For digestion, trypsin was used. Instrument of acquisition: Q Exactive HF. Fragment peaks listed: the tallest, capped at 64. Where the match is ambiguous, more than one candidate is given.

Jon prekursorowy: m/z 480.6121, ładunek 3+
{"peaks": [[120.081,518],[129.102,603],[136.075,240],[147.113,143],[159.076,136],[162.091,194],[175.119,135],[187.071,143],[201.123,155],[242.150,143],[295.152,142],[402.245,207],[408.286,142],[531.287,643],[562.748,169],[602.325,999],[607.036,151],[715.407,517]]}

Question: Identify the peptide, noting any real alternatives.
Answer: GELQIAILAENLR
Posterior probability: 99%
Close rivals: none

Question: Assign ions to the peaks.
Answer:
- 602.325: y5
- 531.287: y4
- 715.407: y6
- 402.245: y3
- 242.150: internal LQ
- 187.071: b2
- 159.076: a2
- 175.119: y1